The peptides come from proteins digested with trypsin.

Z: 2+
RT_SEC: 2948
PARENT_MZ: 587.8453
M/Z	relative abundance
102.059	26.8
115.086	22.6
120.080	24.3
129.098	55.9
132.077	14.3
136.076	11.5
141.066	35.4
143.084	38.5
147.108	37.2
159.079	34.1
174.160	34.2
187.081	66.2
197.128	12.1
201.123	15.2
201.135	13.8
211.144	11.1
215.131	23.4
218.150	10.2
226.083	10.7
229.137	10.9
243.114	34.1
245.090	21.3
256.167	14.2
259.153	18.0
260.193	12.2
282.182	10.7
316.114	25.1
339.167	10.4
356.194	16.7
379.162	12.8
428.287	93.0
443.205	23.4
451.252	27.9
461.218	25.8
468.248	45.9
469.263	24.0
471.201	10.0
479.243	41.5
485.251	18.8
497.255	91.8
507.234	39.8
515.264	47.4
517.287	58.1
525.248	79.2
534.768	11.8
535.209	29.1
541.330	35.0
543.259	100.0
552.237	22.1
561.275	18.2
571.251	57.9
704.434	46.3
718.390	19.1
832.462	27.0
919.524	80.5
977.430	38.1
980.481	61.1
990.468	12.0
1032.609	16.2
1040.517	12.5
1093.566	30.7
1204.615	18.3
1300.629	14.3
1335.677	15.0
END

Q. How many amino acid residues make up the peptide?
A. It contains 11 residues.

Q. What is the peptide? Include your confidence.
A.
#1 AALSQYLPALK	almost certain

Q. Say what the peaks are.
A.
m/z 260.193: y_2
m/z 428.287: y_4
m/z 704.434: y_6
m/z 919.524: y_8
m/z 1032.609: y_9
m/z 143.084: b_2
m/z 256.167: b_3
m/z 115.086: a_2
m/z 136.076: Y immonium
Probably mixed in: ADEINQIFDHISYAK (3+, m/z 588.62): y_2 218.150, b_3 316.114, y_4 468.248, y_6 718.390, y_8 980.481, y_9 1093.566, y_11 1335.677